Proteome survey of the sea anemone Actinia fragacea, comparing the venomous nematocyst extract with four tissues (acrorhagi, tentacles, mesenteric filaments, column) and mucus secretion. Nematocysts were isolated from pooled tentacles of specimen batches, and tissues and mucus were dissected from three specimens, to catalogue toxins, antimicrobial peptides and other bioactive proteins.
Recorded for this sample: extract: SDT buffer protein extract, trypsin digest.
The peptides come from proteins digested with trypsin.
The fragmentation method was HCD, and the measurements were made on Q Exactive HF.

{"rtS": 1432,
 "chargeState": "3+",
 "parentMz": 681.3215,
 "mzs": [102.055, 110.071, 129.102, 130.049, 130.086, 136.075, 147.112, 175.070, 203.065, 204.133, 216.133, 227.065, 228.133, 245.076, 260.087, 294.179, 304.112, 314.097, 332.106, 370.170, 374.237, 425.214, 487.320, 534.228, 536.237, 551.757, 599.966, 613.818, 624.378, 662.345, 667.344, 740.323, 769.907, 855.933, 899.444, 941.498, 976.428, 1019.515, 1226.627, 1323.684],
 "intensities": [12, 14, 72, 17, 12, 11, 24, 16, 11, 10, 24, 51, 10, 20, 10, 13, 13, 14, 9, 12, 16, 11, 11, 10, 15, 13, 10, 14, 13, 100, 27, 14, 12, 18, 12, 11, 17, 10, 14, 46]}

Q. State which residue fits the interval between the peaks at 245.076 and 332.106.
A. That is a gap of 87.030, so it matches serine (S) (residue mass 87.032).

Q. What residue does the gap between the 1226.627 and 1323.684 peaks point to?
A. Gap 97.057: proline (P), residue mass 97.053.

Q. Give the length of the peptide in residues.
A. 19 residues.

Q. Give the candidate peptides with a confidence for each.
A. (ac)-SDSGDSKPPSTSTEHINLK
Probability correct: 0.90

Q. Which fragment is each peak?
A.
| m/z | ion |
|---|---|
| 147.112 | y1 |
| 374.237 | y3 |
| 487.320 | y4 |
| 624.378 | y5 |
| 941.498 | y8 |
| 1226.627 | y11 |
| 613.818 | y11++ |
| 1323.684 | y12 |
| 662.345 | y12++ |
| 769.907 | y14++ |
| 855.933 | y16++ |
| 899.444 | y17++ |
| 599.966 | y17+++ |
| 130.049 | b1 |
| 245.076 | b2 |
| 332.106 | b3 |
| 129.102 | y1-H2O |
| 130.086 | y1-NH3 |
| 227.065 | b2-H2O |
| 314.097 | b3-H2O |
| 102.055 | a1 |
| 304.112 | a3 |
| 175.070 | internal-DS-CO |
| 203.065 | internal-DS |
| 216.133 | internal-SK |
| 228.133 | internal-IN |
| 260.087 | internal-DSG |
| 110.071 | imm H |